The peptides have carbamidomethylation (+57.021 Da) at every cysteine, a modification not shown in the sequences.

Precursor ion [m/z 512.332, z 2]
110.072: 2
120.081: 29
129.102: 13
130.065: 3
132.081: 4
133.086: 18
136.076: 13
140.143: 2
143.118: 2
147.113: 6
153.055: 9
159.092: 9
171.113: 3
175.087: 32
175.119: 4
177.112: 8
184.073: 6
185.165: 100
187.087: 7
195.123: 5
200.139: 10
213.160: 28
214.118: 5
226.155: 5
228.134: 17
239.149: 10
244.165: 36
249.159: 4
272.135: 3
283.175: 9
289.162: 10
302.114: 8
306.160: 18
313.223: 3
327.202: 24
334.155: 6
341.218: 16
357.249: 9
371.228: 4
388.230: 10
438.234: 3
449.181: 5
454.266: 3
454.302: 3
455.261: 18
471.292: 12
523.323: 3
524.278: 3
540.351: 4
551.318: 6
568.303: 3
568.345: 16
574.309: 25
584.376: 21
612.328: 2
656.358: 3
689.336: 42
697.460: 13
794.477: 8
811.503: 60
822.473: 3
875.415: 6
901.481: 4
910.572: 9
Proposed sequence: LVNLLNLPK
How sure: high, 99%
Next best: -
Mods: none; Backbone bonds with an ion: 8 of 8; Protein match: Eukaryotic translation initiation factor 3 subunit A (TIF32, A0A0F7SLV8); Location: 364-372; Precursor neutral mass: 1022.649 Da
Interpreted peaks:
* 129.102 = y1-H2O
* 147.113 = y1
* 185.165 = a2
* 200.139 = internal NL-CO
* 213.160 = b2
* 214.118 = internal VN
* 226.155 = y2-H2O
* 228.134 = internal NL
* 244.165 = y2
* 327.202 = b3
* 341.218 = internal NLL
* 357.249 = y3
* 454.266 = y4-NH3
* 454.302 = internal LLNL
* 455.261 = internal NLLN
* 471.292 = y4
* 584.376 = y5
* 697.460 = y6
* 794.477 = y7-NH3
* 811.503 = y7
* 910.572 = y8
Likely co-fragmented peptide: FWDWVGGR (2+), giving y1 175.119, y3 289.162, b2 334.155, y4 388.230, b3 449.181, y5 574.309, y6 689.336, y7 875.415

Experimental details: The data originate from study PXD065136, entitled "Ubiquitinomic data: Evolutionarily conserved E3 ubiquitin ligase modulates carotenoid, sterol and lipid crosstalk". Sample organism: Phaffia rhodozyma. The sample: strain: CBS 6938; material: cells; time: 12 h culture; extract: K-ε-GG ubiquitin remnant peptide enrichment. Cleavage enzyme: trypsin. The peptide ions were fragmented by HCD; the mass spectrometer was Q Exactive HF-X.